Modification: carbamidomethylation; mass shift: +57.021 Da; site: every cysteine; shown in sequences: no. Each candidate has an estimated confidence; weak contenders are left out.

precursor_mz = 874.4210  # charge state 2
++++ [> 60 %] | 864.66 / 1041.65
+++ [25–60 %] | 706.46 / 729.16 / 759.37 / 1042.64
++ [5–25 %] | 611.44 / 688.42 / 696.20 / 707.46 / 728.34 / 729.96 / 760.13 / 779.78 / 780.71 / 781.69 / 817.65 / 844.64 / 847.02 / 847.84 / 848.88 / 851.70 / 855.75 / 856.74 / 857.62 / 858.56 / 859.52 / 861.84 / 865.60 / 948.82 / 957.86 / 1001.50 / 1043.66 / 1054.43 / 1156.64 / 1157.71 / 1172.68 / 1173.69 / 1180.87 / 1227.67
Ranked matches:
* GEGLYADPYGLLHEGR with an M+1 precursor (30%)
Precursor neutral mass: 1746.827 Da (M+1 peak)
Ions assigned: 611.44 (y5), 688.42 (b7-H2O), 696.20 (y12++), 706.46 (b7 or y6-H2O), 864.66 (prec-H2O++), 1041.65 (y9), 1042.64 (y9 M+1), 1156.64 (y10), 1157.71 (y10 M+1), 1227.67 (y11)

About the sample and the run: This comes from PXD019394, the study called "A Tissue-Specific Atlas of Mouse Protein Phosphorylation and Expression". Organism: Mus musculus. Experimental condition: run type: fraction series; material: brain; extract: whole proteome, in-gel tryptic digest; fraction: 4. The sample was digested using trypsin. The measurements used LTQ Orbitrap as the mass spectrometer and CID for fragmentation. Fragment m/z values are accurate only to about 0.5.